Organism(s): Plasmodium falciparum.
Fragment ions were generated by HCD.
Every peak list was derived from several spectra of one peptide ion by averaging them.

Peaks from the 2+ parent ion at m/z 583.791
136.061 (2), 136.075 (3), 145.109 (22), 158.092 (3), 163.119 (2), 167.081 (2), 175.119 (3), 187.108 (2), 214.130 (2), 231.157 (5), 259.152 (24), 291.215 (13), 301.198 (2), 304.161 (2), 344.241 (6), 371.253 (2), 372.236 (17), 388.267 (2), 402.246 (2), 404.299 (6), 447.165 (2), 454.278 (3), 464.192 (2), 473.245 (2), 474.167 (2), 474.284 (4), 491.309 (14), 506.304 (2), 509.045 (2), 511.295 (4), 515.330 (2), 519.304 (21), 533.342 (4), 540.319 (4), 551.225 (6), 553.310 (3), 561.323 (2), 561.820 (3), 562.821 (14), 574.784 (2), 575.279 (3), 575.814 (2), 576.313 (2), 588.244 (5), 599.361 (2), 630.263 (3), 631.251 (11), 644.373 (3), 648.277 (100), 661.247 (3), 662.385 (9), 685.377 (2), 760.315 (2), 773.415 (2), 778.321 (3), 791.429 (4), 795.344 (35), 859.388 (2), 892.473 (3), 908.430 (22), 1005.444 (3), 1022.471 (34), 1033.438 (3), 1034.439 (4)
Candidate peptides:
1) [+144.1021]-NIFPSC[+57.0215]ER (confident, 99%)
Bond coverage: 7 of 7
Residues whose order the peaks leave open: none
Peaks accounted for:
- 648.277: y5
- 795.344: y6
- 259.152: b1
- 908.430: y7
- 145.109: tag ion
- 519.304: b3
- 372.236: b2
- 491.309: a3
- 631.251: y5-NH3
- 551.225: y4
- 344.241: a2
- 231.157: a1
- 175.119: y1
- 630.263: y5-H2O
- 778.321: y6-NH3
- 575.279: p-NH3 2+
- 158.092: y1-NH3
- 474.167: internal PSC[+57.0215]E
- 447.165: y3-NH3
- 464.192: y3
- 304.161: y2
- 574.784: p-H2O 2+
- 685.377: b5-H2O